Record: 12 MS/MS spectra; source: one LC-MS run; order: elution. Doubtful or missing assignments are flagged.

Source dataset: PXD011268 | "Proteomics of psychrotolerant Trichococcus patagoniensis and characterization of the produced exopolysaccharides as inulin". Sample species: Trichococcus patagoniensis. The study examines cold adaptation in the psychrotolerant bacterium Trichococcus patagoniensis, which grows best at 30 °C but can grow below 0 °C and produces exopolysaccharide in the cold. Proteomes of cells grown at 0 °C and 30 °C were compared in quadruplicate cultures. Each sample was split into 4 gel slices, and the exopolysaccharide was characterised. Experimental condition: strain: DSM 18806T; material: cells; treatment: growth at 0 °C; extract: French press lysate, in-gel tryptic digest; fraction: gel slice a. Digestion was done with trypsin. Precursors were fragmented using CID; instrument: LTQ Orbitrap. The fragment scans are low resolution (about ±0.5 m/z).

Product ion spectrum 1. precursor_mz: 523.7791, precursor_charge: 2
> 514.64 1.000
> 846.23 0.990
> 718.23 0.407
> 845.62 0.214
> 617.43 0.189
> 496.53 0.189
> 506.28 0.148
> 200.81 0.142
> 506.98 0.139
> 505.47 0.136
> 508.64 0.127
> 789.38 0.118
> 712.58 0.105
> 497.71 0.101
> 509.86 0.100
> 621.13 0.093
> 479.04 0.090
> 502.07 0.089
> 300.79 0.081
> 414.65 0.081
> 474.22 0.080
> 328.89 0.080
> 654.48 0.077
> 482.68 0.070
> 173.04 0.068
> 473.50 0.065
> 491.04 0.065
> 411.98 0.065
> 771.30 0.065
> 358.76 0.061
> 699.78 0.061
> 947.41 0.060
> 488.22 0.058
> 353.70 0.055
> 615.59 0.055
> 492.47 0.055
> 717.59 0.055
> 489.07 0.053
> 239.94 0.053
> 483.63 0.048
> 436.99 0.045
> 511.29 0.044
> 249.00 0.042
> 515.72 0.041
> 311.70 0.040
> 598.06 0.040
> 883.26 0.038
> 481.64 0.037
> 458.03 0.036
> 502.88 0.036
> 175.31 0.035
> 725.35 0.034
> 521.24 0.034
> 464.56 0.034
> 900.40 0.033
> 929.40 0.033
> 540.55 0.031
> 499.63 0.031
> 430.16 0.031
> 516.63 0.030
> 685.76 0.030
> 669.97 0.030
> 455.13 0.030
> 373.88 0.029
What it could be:
- VTGATENNLK	99%
Monoisotopic mass: 1045.5404 Da | Mass error: +3.1 ppm | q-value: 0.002 | Protein: UvrABC system protein A (uvrA, A0A2T5IMH8) | Stretches of unproven order: N7-L9
Peak assignments:
514.64	precursor-H2O^2
846.23	y8
718.23	y6
617.43	y5
200.81	b2
789.38	y7
414.65	y8-H2O^2
474.22	y9^2
328.89	b4
173.04	a2
411.98	b5-H2O
771.30	y7-H2O
947.41	y9
488.22	y4
239.94	b3-H2O
883.26	b9-NH3
900.40	b9
929.40	y9-H2O
430.16	b5

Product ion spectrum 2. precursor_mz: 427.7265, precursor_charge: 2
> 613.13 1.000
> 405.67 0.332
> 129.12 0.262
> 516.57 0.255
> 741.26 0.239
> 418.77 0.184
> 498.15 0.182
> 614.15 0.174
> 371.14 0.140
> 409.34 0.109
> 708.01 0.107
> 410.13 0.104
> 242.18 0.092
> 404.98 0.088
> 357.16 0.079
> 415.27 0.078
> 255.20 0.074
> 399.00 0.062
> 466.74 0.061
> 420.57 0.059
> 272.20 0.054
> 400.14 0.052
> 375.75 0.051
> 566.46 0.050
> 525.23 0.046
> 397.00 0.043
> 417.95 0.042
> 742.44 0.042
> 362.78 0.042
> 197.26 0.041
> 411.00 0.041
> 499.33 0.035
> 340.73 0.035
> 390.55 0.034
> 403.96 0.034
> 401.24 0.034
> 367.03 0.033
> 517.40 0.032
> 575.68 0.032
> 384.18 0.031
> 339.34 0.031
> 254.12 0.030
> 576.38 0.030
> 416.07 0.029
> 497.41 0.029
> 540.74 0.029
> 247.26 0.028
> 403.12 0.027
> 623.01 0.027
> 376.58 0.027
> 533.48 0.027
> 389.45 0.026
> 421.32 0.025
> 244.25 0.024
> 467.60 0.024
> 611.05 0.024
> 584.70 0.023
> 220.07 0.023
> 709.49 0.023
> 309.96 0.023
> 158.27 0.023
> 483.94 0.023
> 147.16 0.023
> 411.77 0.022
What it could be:
- LKDMGYK	90%
Monoisotopic mass: 853.4368 Da | Mass error: +2.0 ppm | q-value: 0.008 | Protein: carbamoyl-phosphate synthase (glutamine-hydrolyzing) (C8U37_1349, A0A2T5I7R2) | Stretches of unproven order: G5-Y6
Peak assignments:
613.13	y5
129.12	y1-H2O
741.26	y6
418.77	precursor-H2O^2
498.15	y4
614.15	y5 isotope
371.14	y6^2
242.18	b2
357.16	b3
742.44	y6 isotope
499.33	y4 isotope
367.03	y3
147.16	y1

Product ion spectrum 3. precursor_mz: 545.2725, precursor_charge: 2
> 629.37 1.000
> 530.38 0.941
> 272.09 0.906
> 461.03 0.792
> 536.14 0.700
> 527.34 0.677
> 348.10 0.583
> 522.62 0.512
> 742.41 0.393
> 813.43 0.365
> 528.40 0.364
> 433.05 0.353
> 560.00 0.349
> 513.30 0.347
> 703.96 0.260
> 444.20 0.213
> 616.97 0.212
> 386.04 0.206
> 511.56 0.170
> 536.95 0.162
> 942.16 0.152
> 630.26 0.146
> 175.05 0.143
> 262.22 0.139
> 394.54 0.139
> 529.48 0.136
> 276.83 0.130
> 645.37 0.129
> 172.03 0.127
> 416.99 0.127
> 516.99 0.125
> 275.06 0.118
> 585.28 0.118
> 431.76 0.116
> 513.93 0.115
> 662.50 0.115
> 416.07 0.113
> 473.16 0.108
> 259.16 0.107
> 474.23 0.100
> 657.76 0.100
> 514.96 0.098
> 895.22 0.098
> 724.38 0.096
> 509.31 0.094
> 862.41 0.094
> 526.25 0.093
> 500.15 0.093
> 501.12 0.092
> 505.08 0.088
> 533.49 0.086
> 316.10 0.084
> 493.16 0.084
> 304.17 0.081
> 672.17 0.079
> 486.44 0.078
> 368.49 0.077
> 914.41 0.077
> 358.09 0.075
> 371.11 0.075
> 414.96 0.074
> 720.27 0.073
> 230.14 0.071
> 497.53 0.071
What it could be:
- M(ox)EAIVGSPNR	99%
Monoisotopic mass: 1088.5284 Da | Mass error: +1.8 ppm | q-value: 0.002 | Protein: Type I restriction enzyme endonuclease subunit (C8U37_10870, A0A2T5IL25) | Stretches of unproven order: M1-E2, P8-N9
Peak assignments:
629.37	y6
530.38	y5
461.03	b4
536.14	precursor-H2O^2
348.10	b3
742.41	y7
813.43	y8
560.00	b5
386.04	y3
630.26	y6 isotope
175.05	y1
276.83	b2
473.16	y4

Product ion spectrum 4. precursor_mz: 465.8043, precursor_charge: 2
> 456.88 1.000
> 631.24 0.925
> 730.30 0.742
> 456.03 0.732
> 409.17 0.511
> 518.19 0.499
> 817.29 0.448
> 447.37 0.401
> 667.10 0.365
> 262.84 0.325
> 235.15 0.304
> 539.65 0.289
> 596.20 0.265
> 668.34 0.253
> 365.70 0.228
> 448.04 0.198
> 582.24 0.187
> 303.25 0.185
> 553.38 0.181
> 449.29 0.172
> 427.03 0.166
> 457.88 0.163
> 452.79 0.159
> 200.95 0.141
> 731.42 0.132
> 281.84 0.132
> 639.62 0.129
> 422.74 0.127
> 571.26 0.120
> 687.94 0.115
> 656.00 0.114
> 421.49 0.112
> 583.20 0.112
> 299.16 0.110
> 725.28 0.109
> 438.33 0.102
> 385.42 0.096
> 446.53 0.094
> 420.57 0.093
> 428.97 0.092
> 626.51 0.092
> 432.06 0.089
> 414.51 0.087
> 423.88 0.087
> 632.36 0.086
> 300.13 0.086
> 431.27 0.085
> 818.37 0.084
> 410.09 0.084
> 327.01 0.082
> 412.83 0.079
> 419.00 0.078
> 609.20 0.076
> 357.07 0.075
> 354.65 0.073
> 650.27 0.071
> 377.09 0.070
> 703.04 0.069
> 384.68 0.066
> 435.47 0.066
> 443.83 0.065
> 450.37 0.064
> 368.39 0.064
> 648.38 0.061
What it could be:
- ISVISGVKK	85%
- another sequence or form	15%
Monoisotopic mass: 929.5910 Da | Mass error: +3.3 ppm | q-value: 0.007 | Protein: SNF2 family DNA or RNA helicase (C8U37_10916, A0A2T5IKA2) | Stretches of unproven order: G6-K9
Peak assignments:
456.88	precursor-H2O^2
631.24	y6
730.30	y7
409.17	y8^2
518.19	y5
817.29	y8
365.70	y7^2
200.95	b2
731.42	y7 isotope
632.36	y6 isotope
431.27	y4
818.37	y8 isotope
357.07	y3-NH3

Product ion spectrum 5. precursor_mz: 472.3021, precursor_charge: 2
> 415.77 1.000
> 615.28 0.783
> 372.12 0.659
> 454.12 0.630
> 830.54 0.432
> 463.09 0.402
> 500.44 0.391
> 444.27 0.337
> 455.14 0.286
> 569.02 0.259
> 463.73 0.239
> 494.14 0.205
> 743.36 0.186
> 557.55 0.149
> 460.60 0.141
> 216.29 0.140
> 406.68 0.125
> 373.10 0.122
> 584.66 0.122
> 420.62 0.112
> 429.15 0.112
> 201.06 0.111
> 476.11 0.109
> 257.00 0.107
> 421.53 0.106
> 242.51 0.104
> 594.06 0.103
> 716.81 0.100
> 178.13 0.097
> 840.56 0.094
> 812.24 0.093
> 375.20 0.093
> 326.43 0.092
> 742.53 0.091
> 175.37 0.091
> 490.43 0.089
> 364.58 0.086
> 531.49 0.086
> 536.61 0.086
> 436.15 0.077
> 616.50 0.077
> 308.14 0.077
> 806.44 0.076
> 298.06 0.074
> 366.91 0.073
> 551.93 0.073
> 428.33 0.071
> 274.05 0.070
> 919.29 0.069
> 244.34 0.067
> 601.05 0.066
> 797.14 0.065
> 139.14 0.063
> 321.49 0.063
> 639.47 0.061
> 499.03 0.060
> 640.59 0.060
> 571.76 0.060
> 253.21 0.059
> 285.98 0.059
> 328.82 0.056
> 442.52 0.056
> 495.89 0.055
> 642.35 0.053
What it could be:
- ISKDIIVR	99%
Monoisotopic mass: 942.5862 Da | Mass error: +3.6 ppm | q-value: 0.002 | Protein: Isoleucine--tRNA ligase (ileS, A0A2T5IR36) | Stretches of unproven order: none
Peak assignments:
415.77	y7^2
615.28	y5
372.12	y6^2
830.54	y7
463.09	precursor-H2O^2
500.44	y4
444.27	b4
743.36	y6
201.06	b2
175.37	y1
308.14	y5^2
274.05	y2
642.35	a6

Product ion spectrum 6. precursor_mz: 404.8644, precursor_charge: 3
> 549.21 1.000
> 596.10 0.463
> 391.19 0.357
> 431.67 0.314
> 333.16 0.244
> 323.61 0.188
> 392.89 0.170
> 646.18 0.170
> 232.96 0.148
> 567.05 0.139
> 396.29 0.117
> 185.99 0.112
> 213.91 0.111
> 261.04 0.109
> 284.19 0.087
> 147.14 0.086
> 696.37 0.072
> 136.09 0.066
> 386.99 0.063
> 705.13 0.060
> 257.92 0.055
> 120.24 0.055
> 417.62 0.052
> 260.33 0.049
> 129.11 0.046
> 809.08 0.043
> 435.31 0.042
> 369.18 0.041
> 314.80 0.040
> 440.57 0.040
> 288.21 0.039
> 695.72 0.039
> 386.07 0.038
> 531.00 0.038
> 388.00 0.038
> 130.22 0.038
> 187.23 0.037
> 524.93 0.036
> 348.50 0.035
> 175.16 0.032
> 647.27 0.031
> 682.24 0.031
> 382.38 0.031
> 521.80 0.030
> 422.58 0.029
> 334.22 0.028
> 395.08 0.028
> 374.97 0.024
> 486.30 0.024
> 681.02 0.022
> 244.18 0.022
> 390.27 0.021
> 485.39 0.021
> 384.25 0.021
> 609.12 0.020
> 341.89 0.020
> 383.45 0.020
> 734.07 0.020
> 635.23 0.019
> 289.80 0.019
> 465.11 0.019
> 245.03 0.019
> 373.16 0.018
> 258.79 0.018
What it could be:
- KLC(cam)EDYAWK	98%
Monoisotopic mass: 1211.5645 Da | Mass error: +5.7 ppm | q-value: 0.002 | Protein: Isoleucine--tRNA ligase (ileS, A0A2T5IR36) | Stretches of unproven order: K1-L2, C3-E4, Y6-A7
Peak assignments:
431.67	b7-H2O^2
333.16	y2
323.61	b5^2
646.18	b5
567.05	y4
396.29	b6-H2O^2
284.19	y4^2
147.14	y1
136.09	imm. Y
647.27	b5 isotope
682.24	y5
486.30	y7^2

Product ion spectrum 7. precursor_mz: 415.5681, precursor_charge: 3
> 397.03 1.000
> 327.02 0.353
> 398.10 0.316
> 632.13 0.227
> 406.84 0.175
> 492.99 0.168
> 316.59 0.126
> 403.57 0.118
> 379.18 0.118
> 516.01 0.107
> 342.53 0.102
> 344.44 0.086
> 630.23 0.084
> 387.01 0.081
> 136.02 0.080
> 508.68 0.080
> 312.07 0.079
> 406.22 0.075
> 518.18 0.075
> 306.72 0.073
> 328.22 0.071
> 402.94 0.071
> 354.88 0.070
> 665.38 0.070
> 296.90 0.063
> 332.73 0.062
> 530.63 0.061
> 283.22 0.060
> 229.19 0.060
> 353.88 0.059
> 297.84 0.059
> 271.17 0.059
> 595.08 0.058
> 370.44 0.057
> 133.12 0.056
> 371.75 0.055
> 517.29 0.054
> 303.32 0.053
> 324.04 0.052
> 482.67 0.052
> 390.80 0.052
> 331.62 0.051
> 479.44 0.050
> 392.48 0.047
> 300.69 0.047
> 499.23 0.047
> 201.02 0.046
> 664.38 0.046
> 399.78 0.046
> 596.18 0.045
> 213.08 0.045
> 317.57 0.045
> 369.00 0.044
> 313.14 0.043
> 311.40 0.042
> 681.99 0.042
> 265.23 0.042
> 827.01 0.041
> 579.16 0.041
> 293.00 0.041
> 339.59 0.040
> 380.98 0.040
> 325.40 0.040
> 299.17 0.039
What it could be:
- IASANGVSVADLK	60%
- another sequence or form	40%
Peak assignments:
632.13	y6
316.59	y6^2

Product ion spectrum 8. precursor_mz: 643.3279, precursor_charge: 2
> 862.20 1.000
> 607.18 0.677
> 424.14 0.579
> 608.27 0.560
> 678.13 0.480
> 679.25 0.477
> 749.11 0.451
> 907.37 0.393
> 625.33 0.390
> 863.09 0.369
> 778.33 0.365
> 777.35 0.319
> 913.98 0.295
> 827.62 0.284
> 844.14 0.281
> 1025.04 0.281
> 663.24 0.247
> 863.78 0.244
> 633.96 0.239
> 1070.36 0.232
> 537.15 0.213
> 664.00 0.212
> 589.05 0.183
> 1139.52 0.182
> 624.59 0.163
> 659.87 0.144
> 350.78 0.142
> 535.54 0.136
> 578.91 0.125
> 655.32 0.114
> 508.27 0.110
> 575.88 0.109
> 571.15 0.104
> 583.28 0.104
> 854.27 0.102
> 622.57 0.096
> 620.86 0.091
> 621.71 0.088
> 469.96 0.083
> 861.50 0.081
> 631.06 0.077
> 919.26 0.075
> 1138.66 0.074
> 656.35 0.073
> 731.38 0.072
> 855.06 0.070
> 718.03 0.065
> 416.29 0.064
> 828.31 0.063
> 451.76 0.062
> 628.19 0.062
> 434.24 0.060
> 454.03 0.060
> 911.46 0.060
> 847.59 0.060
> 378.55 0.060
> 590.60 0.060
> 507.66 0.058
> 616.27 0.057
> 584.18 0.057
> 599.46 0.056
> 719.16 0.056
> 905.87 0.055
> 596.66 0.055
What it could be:
- GSAYEVAAIYNK	99%
Monoisotopic mass: 1284.6350 Da | Mass error: +4.8 ppm | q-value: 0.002 | Protein: Phenylalanine--tRNA ligase beta subunit (pheT, A0A2T5IKM8) | Stretches of unproven order: G1-S2, Y10-N11
Peak assignments:
862.20	b9
607.18	b6
424.14	y3
678.13	b7
679.25	y6
749.11	b8
907.37	y8
863.09	b9 isotope
778.33	y7
1070.36	y9
537.15	y4
589.05	b6-H2O
1139.52	b11
508.27	b5
571.15	y10^2
731.38	b8-H2O

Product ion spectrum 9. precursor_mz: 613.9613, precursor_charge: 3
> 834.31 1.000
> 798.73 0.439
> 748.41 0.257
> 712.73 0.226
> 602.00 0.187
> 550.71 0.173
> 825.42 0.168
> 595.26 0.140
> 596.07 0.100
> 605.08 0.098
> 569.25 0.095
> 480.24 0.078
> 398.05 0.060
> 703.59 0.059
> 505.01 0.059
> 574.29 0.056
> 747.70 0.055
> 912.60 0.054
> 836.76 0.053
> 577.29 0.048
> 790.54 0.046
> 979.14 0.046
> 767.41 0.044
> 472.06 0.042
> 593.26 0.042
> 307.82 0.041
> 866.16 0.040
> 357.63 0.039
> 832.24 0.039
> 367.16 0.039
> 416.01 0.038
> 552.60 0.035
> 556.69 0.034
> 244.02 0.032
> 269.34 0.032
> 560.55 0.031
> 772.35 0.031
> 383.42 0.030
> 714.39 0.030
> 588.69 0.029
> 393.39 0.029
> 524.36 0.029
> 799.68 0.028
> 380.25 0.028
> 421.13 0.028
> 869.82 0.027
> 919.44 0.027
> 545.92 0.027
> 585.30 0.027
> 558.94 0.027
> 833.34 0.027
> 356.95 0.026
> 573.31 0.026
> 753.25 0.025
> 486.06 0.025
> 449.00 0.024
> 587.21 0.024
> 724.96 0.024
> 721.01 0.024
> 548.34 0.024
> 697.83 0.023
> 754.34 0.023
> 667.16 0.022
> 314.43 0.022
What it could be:
- TAATAWTEGFNDKNSAR	99%
Monoisotopic mass: 1838.8547 Da | Mass error: +4.0 ppm | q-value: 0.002 | Protein: Pyruvate-ferredoxin/flavodoxin oxidoreductase (C8U37_108128, A0A2T5IL92) | Stretches of unproven order: T1-A2, G9-R17
Peak assignments:
834.31	y15^2
798.73	y14^2
748.41	y13^2
712.73	y12^2
602.00	b6
550.71	y15-H2O^3
569.25	y10^2
832.24	b8
244.02	b3

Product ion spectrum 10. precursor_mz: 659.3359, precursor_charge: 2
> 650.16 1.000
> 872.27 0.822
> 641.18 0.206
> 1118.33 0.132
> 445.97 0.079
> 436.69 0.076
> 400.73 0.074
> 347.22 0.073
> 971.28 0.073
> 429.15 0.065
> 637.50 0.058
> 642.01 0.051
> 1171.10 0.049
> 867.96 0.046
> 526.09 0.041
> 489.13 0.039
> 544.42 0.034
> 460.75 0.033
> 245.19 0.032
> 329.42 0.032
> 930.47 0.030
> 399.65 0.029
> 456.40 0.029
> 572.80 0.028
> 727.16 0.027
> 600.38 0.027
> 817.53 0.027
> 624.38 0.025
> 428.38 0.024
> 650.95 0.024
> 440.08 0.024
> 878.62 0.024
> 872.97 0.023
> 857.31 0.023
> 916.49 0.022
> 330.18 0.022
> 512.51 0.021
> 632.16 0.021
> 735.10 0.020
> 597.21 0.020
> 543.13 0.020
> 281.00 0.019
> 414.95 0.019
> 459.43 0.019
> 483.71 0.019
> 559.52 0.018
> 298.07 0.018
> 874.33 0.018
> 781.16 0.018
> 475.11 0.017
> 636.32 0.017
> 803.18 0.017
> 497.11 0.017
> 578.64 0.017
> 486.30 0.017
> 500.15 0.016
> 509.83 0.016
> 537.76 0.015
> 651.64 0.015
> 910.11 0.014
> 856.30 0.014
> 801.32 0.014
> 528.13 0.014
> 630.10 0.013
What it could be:
- QAFVPQQEGWK	95%
Monoisotopic mass: 1316.6513 Da | Mass error: +4.5 ppm | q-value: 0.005 | Stretches of unproven order: Q1-A2, P5-K11
Peak assignments:
650.16	precursor-H2O^2
872.27	y7
1118.33	y9
445.97	b4
436.69	y7^2
971.28	y8
429.15	b4-NH3
526.09	b5-NH3

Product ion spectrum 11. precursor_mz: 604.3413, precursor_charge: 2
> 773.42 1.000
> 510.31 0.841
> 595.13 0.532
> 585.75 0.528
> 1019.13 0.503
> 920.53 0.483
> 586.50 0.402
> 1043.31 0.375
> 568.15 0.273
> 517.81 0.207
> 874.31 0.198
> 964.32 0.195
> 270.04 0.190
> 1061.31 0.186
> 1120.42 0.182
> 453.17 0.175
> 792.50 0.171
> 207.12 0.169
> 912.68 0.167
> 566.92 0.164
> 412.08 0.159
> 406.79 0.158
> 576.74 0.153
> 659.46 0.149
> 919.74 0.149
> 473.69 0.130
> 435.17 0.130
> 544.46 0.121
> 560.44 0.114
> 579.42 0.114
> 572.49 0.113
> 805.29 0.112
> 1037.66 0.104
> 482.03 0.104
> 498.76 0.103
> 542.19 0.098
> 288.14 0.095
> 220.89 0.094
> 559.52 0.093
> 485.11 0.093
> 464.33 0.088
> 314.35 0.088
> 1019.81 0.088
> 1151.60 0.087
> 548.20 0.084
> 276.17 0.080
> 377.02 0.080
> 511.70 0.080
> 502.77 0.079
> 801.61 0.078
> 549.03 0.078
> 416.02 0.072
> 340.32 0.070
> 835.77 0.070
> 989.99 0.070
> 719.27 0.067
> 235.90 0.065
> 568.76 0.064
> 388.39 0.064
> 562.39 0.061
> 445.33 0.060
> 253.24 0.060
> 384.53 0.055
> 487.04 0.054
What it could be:
- STVFNQLTGLK	80%
- another sequence or form	20%
Peak assignments:
773.42	y7
510.31	y9^2
595.13	precursor-H2O^2
1019.13	y9
920.53	y8
1043.31	b10-H2O
874.31	b8-NH3
270.04	b3-H2O
1061.31	b10
1120.42	y10
659.46	y6
435.17	b4
288.14	b3

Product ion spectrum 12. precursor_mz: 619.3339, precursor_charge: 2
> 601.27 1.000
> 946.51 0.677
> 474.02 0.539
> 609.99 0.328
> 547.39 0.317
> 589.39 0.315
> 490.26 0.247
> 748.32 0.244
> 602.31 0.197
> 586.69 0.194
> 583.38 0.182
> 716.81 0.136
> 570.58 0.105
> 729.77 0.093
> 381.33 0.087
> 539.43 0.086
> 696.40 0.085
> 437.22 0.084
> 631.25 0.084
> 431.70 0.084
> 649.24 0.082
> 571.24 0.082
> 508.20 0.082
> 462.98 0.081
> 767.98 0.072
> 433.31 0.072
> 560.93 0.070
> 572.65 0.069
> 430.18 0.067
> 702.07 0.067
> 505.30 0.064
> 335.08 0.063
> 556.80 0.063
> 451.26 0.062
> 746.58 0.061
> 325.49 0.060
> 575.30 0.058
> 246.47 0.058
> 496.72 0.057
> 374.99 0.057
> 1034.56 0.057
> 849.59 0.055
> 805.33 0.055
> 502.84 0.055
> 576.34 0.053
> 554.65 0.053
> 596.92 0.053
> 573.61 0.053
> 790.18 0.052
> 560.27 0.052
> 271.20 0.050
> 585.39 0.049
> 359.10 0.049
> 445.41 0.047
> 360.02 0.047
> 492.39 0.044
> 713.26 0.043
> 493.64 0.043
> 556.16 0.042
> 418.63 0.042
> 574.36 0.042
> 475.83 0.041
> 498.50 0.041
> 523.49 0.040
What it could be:
- GSFPFLVGQTGK	99%
Monoisotopic mass: 1236.6503 Da | Mass error: +2.4 ppm | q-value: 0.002 | Protein: Vitamin B12-dependent ribonucleotide reductase (C8U37_11010, A0A2T5IJT7) | Stretches of unproven order: G1-S2, F5-L6, Q9-T10, G11-K12
Peak assignments:
946.51	y9
474.02	y9^2
609.99	precursor-H2O^2
547.39	y10^2
589.39	y6
490.26	y5
748.32	b7
631.25	b6-H2O
649.24	b6
571.24	y6-H2O
508.20	a5
433.31	y4
1034.56	b10
849.59	y8
805.33	b8